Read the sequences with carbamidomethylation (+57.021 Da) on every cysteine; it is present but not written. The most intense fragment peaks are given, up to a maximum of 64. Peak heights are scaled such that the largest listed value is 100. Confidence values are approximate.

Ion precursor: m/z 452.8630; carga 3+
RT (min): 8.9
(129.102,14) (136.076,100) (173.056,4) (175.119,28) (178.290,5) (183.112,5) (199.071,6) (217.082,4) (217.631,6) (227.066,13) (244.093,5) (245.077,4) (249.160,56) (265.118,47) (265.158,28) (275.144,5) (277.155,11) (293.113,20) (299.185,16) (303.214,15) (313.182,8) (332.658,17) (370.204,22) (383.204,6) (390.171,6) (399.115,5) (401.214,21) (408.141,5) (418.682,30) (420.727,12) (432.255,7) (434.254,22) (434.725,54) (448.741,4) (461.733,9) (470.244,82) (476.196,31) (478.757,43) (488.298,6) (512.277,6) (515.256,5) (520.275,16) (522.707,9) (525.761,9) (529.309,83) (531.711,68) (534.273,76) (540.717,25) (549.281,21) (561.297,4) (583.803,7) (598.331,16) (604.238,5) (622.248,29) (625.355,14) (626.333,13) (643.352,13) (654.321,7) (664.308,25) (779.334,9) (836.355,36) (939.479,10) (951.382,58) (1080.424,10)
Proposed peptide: IYEDGDDDMKR 99%
Calculated monoisotopic mass: 1355.5663 Da | Bonds covered: 10 of 10 | Protein match: Calcyclin-binding protein (Cacybp, Q9CXW3) | Residues whose order the peaks leave open: none
Labelled peaks:
(129.102,14) [?] (136.076,100) [imm. Y] (173.056,4) [int(DG)] (175.119,28) [y1] (178.290,5) [?] (183.112,5) [?] (199.071,6) [?] (217.082,4) [int(ED-CO)] (217.631,6) [y3++] (227.066,13) [int(ED-H2O)] (244.093,5) [?] (245.077,4) [int(ED)] (249.160,56) [a2] (265.118,47) [int(YE-CO)] (265.158,28) [?] (275.144,5) [y4++] (277.155,11) [b2] (293.113,20) [int(YE)] (299.185,16) [?] (303.214,15) [y2] (313.182,8) [?] (332.658,17) [y5++] (370.204,22) [?] (383.204,6) [?] (390.171,6) [y6++] (399.115,5) [?] (401.214,21) [?] (408.141,5) [int(YED)] (418.682,30) [y7++] (420.727,12) [?] (432.255,7) [?] (434.254,22) [y3] (434.725,54) [?] (448.741,4) [?] (461.733,9) [?] (470.244,82) [?] (476.196,31) [y8++] (478.757,43) [?] (488.298,6) [?] (512.277,6) [?] (515.256,5) [?] (520.275,16) [?] (522.707,9) [?] (525.761,9) [?] (529.309,83) [?] (531.711,68) [y9-H2O++] (534.273,76) [?] (540.717,25) [y9++] (549.281,21) [y4] (561.297,4) [?] (583.803,7) [?] (598.331,16) [?] (604.238,5) [?] (622.248,29) [y10++] (625.355,14) [?] (626.333,13) [?] (643.352,13) [?] (654.321,7) [?] (664.308,25) [y5] (779.334,9) [y6] (836.355,36) [y7] (939.479,10) [?] (951.382,58) [y8] (1080.424,10) [y9]
Further peaks fit a co-eluting peptide: LRAFHNEAQVNPERK/4 at m/z 452.99, with y3 432.255, b4 488.298, y4 529.309, b5 625.355, y5 643.352, b8 939.479

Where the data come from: The sample was prepared from Mus musculus. Sample details: material: chromatoid body from testis; genotype: Smg6 germ-cell conditional knockout (Ngn3-Cre); extract: DDX4 immunoprecipitation (chromatoid body isolation). Protease used: trypsin. Instrument used: LTQ Orbitrap Elite. Fragmentation used: HCD.